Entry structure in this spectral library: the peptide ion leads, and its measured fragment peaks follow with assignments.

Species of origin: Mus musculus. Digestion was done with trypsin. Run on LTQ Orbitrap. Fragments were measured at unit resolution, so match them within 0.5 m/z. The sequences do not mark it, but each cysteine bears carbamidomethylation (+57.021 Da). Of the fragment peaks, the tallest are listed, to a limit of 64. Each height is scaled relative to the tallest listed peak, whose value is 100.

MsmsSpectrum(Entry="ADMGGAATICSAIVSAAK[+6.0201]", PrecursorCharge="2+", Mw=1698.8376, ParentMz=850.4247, peakList=[(837.0, 100), (833.5, 53), (832.4, 40), (912.5, 37, "y9"), (841.7, 28, "precursor-H2O 2+"), (807.6, 26), (808.7, 24), (814.4, 23), (834.5, 22), (839.0, 21), (1126.5, 20, "y11"), (742.4, 15), (806.6, 14), (913.5, 12, "y9 isotope"), (1197.7, 12, "y12"), (770.4, 11, "b9-H2O"), (1025.7, 11, "y10"), (778.4, 11), (1127.5, 11, "y11 isotope"), (830.8, 10), (805.4, 10), (1198.6, 9, "y12 isotope"), (828.8, 9), (815.2, 9), (798.6, 9), (779.1, 8), (788.2, 8, "b9"), (836.1, 8), (889.8, 8), (1026.7, 8, "y10 isotope"), (789.4, 8), (706.5, 7), (771.5, 7, "b9-H2O isotope"), (752.8, 6), (790.4, 6), (820.9, 6), (1300.8, 6), (753.7, 6), (757.5, 6, "y16 2+"), (1318.7, 6, "b14"), (815.8, 5), (729.7, 5), (749.2, 5), (882.3, 5), (748.5, 5), (1269.6, 5), (769.7, 5), (797.1, 5), (1106.6, 5, "b12"), (1219.7, 4, "b13"), (665.5, 4, "y7"), (1326.7, 4), (676.4, 4), (556.4, 4, "b7-H2O"), (921.4, 4), (653.0, 4), (1304.5, 4), (567.3, 4), (701.5, 4), (495.6, 4), (719.6, 4), (1220.6, 4, "b13 isotope"), (675.3, 4, "b8"), (707.4, 3)])
Probability: 0.99

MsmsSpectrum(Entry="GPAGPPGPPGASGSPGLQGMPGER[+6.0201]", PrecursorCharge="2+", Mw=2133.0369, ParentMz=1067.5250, peakList=[(926.8, 100, "y20 2+"), (955.2, 40, "y21 2+"), (1047.6, 27, "y10"), (464.2, 18, "y4"), (1600.8, 16, "y17"), (1601.8, 12, "y17 isotope"), (652.4, 11, "y6"), (1278.7, 9, "y13"), (1048.7, 9, "y10 isotope"), (1754.9, 8, "y19"), (917.8, 8), (1670.9, 7, "b20"), (800.9, 7, "y17 2+"), (1049.7, 7), (1191.5, 7, "y12"), (1671.9, 7, "b20 isotope"), (1652.7, 6), (780.4, 6, "y7"), (801.6, 6), (878.1, 5, "y19 2+"), (1279.7, 5, "y13 isotope"), (1503.8, 5, "y16"), (1755.9, 5, "y19 isotope"), (1653.6, 5), (946.3, 5), (534.5, 4), (990.7, 4, "y22 2+"), (1134.8, 4), (1058.5, 4), (1051.4, 4), (1059.1, 3), (1482.8, 3, "b18"), (1657.8, 3, "y18"), (925.3, 3), (1349.8, 3, "y14"), (856.4, 3, "b11"), (1087.5, 3, "b14"), (1406.8, 3, "y15"), (763.5, 3, "y7-NH3"), (1464.8, 3, "b18-H2O"), (838.5, 3, "b11-H2O"), (1069.7, 3, "b14-H2O"), (1303.2, 2), (1658.8, 2, "y18 isotope"), (1955.1, 2), (1192.5, 2, "y12 isotope"), (1582.8, 2, "y17-H2O"), (1354.7, 2, "b17"), (1050.5, 2), (829.6, 2, "y18 2+"), (1504.8, 2, "y16 isotope"), (516.4, 2, "b7-H2O"), (950.5, 2, "y9"), (447.2, 2, "y4-NH3"), (956.2, 2), (1355.6, 2, "b17 isotope"), (595.3, 2, "y5"), (574.4, 2), (613.3, 2, "b8-H2O"), (653.7, 2), (943.4, 2), (1331.2, 2), (1025.6, 2), (959.5, 2)])
Probability: 0.99

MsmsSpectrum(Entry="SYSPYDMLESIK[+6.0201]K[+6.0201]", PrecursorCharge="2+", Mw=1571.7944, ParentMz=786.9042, peakList=[(661.7, 100, "y11 2+"), (618.2, 85, "y10 2+"), (1235.5, 39, "y10"), (860.4, 19, "y7"), (777.6, 17, "precursor-H2O 2+"), (714.4, 17), (769.1, 16), (652.6, 12, "y11-H2O 2+"), (743.2, 12, "y12 2+"), (1322.7, 10, "y11"), (768.2, 9), (975.4, 9, "y8"), (764.8, 8), (642.4, 7), (750.1, 7), (662.4, 7), (774.0, 6), (487.4, 6, "y4"), (628.0, 6), (771.5, 6), (1234.6, 6), (570.3, 5), (729.3, 5, "y6"), (616.3, 5, "y5"), (756.4, 5), (713.6, 5), (760.0, 5), (770.4, 5), (697.2, 5), (376.3, 4), (320.2, 4, "b3-H2O"), (634.4, 4), (749.3, 4), (765.6, 4), (741.1, 4), (463.1, 4), (643.7, 4), (1321.8, 4), (755.3, 4), (957.4, 3), (705.3, 3), (853.1, 3), (774.9, 3), (710.1, 3), (669.6, 3), (751.2, 3), (338.3, 3), (1250.4, 3), (619.1, 3), (980.7, 3), (609.4, 3), (910.3, 3), (859.5, 3), (692.7, 3), (673.4, 3), (974.3, 2), (1138.7, 2), (742.2, 2), (752.7, 2), (939.3, 2, "b8-H2O"), (822.7, 2), (251.1, 2, "b2"), (762.5, 2), (707.4, 2)])
Probability: 0.99

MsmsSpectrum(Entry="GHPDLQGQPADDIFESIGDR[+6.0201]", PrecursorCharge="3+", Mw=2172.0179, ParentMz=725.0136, peakList=[(670.8, 100, "y12 2+"), (829.5, 83, "y7"), (672.8, 81, "b13 2+"), (833.4, 64, "b8"), (707.2, 61), (716.0, 49), (553.4, 44, "y5"), (911.0, 42, "b17 2+"), (682.3, 38, "y6"), (746.4, 34, "b14 2+"), (810.9, 32, "b15 2+"), (708.1, 25), (1340.6, 24, "y12"), (854.5, 23, "b16 2+"), (811.6, 22), (939.4, 22, "b18 2+"), (658.9, 21), (1172.5, 21, "y10"), (664.5, 21), (673.7, 19), (417.3, 18, "b8 2+"), (353.2, 18, "y3"), (1057.6, 18, "y9"), (648.4, 18, "b6"), (616.4, 17, "b12 2+"), (827.1, 16), (663.9, 15, "b13-H2O 2+"), (671.5, 15), (902.2, 14), (554.5, 14, "y5 isotope"), (466.4, 14), (1302.4, 14), (990.0, 13, "y18 2+"), (801.9, 12, "b15-H2O 2+"), (834.4, 12, "b8 isotope"), (828.8, 12), (621.8, 11), (958.5, 10), (689.5, 10), (523.4, 10), (930.5, 10, "b9 or b18-H2O 2+"), (1231.9, 9), (869.4, 9), (940.4, 8), (700.1, 8), (408.8, 8), (996.9, 8, "b19 2+"), (501.3, 8, "b10 2+"), (876.4, 8), (959.5, 8), (793.5, 8), (617.4, 8), (846.3, 8), (813.7, 7), (639.5, 7), (892.9, 7), (743.1, 6), (697.5, 6), (668.2, 6), (802.6, 6), (633.5, 6), (695.1, 6), (437.4, 6), (763.6, 6, "y14 2+")])
Probability: 0.99